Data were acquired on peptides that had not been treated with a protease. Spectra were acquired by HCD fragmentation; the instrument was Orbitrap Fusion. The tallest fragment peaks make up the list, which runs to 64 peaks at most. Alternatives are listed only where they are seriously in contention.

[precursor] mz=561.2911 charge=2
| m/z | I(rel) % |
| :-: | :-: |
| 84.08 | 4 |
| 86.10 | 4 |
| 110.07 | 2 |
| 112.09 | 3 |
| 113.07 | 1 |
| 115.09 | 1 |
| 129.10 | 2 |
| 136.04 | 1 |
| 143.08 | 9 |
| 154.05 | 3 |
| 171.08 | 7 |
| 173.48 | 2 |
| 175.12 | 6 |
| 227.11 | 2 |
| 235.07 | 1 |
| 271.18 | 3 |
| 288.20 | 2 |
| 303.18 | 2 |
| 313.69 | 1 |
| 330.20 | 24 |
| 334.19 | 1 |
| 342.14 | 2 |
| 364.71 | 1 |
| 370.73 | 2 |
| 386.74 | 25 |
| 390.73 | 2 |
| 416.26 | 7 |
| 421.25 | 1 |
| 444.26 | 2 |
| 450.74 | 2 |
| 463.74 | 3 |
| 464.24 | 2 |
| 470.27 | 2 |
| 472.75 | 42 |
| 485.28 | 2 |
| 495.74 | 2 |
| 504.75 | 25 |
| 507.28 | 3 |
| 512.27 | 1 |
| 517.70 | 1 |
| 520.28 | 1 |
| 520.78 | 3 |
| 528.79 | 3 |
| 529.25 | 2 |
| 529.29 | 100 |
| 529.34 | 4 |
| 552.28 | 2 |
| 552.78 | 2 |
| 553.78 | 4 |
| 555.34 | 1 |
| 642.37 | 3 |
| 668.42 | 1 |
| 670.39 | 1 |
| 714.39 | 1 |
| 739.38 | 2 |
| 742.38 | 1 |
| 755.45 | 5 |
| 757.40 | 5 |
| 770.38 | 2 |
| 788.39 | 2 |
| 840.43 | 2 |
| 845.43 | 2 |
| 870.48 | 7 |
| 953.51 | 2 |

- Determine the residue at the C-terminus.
  L/I, that is, leucine or isoleucine.

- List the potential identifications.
  1) SM[Oxidation]DSRLQRI (almost certain)

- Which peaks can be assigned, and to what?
  86.10: imm. L/I; 112.09: imm. R-NH3; 171.08: b2-CH4SO; 235.07: b2; 271.18: y2-NH3; 288.20: y2; 386.74: y6(2+); 416.26: y3; 444.26: y7(2+); 495.74: b8(2+); 529.29: p-CH4SO(2+); 529.34: y4; 552.28: p-H2O(2+); 552.78: p-NH3(2+); 668.42: y5-NH3; 755.45: y6-NH3; 770.38: b7-CH4SO; 870.48: y7-NH3

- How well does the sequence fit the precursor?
  Theory gives m/z 561.2902; the error is then +1.6 ppm.

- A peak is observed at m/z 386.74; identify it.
  m/z 386.74 is y6(2+): the last 6 residues (SRLQRI), charge 2+.